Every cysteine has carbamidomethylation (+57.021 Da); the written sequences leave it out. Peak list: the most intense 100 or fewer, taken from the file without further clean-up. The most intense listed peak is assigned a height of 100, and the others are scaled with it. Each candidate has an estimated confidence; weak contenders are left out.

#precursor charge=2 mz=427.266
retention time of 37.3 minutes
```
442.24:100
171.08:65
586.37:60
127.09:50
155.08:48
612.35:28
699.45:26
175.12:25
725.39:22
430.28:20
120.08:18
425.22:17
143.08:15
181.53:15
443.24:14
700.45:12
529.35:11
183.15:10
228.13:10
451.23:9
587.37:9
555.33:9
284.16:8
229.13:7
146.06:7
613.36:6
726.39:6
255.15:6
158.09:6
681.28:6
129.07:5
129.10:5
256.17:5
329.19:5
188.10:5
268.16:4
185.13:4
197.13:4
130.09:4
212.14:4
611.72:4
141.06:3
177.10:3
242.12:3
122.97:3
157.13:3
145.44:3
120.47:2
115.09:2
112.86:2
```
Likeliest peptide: GPLGVALAR (confidence 0.99)
Modifications: none; Explained intensity: 41%; Cleavages seen: 5 of 8; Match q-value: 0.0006; From protein: Inactive phospholipase C-like protein 2 (Plcl2, Q8K394); Protein's organism: Mus musculus; Observed mass: 852.517 Da; Order taken from the database: G1-P2, A6-A8
Peaks accounted for: y1 +R (175.12), y4 +ALA (430.28), y5 +V (529.35), y6 +G (586.37), y7 +L (699.45), b2 +GP (155.08), b3 +L (268.16), y1-NH3 (158.09), y2-NH3 (229.13), a2 (127.09), GVA internal (228.13), ALA internal (256.17), y6 M+1 (587.37), y7 M+1 (700.45)

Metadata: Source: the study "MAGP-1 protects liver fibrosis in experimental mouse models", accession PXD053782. Sample from Mus musculus. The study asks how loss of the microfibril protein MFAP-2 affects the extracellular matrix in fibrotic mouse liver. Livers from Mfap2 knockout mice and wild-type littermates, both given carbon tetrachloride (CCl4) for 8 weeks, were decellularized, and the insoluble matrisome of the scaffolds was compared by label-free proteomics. Sample conditions: material: liver extracellular matrix scaffold; genotype: wild type (Mfap2+/+ littermate); treatment: carbon tetrachloride (CCl4) injection; time: 8 weeks of CCl4; extract: decellularized insoluble matrix, in-solution digest. Protein cleavage by trypsin. Acquisition: HCD on LTQ Orbitrap Elite.